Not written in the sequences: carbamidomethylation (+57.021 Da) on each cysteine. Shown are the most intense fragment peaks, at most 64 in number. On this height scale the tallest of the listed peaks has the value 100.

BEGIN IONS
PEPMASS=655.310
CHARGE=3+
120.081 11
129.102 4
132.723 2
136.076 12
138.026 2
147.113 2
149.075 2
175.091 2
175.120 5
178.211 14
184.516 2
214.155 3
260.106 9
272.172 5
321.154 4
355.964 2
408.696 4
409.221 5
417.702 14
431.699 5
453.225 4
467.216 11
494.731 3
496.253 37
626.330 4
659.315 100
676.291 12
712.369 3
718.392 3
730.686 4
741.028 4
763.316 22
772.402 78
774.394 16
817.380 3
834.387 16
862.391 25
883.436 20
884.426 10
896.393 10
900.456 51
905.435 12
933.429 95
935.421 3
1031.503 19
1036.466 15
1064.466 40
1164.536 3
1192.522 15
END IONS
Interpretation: FCRPDSVAMQLYSAYR - 99%
PTMs: only the fixed ones | Share of listed intensity explained: 79% | Cleavages seen: 10 of 15 | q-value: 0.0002 | Organism: Trichoplusia ni | Measured neutral mass: 1962.908 Da | Residues whose order the peaks leave open: F1-D5, A14-Y15
Annotated peaks:
659.315 y5
933.429 b8
772.402 y6
900.456 y7
1064.466 b9
496.253 y4
862.391 b7
763.316 b6
883.436 y7-NH3
1031.503 y8
1192.522 b10
905.435 a8
136.076 immonium Y
676.291 b5
467.216 b8++
120.081 immonium F
260.106 int(MQ)
175.120 y1
431.699 b7++
409.221 y3
321.154 y2-NH3
1164.536 a10

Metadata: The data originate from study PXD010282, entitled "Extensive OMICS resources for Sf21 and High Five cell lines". Organisms in this study: Spodoptera frugiperda and Trichoplusia ni. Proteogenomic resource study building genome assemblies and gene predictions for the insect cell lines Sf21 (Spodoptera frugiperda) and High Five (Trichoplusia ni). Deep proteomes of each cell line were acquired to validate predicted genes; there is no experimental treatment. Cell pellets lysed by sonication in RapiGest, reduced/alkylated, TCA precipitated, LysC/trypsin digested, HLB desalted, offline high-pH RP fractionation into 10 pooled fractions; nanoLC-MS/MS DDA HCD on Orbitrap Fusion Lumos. Experimental condition: strain: High Five; material: cells; extract: tryptic peptides, high pH reversed-phase prefractionated; method: MaxQuant Andromeda peak list, HCD FTMS. Enzyme: trypsin. The peak lists were processed by MaxQuant, which moves fragments of known charge to their 1+ m/z.